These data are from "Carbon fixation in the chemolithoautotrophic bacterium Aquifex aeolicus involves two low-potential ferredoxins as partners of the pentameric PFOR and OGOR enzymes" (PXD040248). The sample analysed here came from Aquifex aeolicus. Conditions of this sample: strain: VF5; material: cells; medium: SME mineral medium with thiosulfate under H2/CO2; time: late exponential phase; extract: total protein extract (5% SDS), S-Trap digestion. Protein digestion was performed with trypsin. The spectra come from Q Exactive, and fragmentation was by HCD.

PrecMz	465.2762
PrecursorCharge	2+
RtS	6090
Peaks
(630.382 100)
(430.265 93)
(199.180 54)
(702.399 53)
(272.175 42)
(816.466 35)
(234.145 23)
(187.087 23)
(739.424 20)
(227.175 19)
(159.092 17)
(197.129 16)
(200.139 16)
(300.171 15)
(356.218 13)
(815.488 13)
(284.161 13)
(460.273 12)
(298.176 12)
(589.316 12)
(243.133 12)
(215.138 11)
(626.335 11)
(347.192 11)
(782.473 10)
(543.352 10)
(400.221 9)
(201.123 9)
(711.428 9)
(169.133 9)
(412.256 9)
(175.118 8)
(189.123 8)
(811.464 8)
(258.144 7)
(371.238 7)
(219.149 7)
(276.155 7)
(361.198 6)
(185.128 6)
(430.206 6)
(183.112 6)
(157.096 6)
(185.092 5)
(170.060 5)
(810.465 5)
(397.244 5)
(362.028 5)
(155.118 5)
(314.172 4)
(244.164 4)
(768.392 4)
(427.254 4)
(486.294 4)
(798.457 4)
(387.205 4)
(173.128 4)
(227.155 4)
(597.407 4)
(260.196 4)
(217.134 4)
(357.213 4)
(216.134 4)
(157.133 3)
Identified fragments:
- 234.145: y2 +SK
- 430.265: y4 +PV
- 543.352: y5 +L
- 272.175: y5++
- 630.382: y6 +S
- 816.466: y7 +W
- 300.171: b2 +LW
- 387.205: b3 +S
- 216.134: y2-H2O
- 412.256: y4-H2O
- 798.457: y7-H2O
- 400.221: y7-NH3++
- 169.133: internal PV-CO
- 173.128: internal SL-CO
- 183.112: internal SL-H2O
- 197.129: internal PV
- 201.123: internal SL
- 284.161: internal PVS
- 298.176: internal SLP
- 397.244: internal SLPV
- 159.092: imm(W)
Putative peptide: LWSLPVSK
Match confidence: 99%
Elemental formula: C45H72N10O11; Error: -0.4 ppm; Intensity explained: 50%; Order not shown by the fragments: P5-V6, S7-K8